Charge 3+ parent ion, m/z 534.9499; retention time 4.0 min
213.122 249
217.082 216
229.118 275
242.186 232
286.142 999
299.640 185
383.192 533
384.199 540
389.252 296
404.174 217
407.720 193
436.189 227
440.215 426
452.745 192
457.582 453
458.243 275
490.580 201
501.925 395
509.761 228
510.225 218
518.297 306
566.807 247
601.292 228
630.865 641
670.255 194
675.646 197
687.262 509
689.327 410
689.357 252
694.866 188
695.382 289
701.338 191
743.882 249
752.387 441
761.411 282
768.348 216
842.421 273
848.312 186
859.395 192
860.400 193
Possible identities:
- VDEKLDAADKETLR (0.90)
Modifications: none; Monoisotopic mass: 1601.8261 Da; Matched intensity: 23%; Source protein: Heat shock 70 kDa protein (CHGG_08262, Q2GUU2); Measured neutral mass: 1601.828 Da
Annotated peaks: y3 at 389.252; y7-H2O^2 at 407.720; y13^3 at 501.925; y9^2 at 509.761; y4 at 518.297; y12^2 at 694.866; y13-NH3^2 at 743.882; y13^2 at 752.387; y6 at 761.411; b8 at 842.421

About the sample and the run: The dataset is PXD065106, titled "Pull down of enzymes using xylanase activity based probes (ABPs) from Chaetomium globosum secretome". The specimen is from Chaetomium globosum. Experimental condition: material: secretome; medium: Mandels medium with 10 g/L arabinoxylan; extract: streptavidin bead pull-down, tryptic digest. Digest: trypsin. Acquired on timsTOF HT.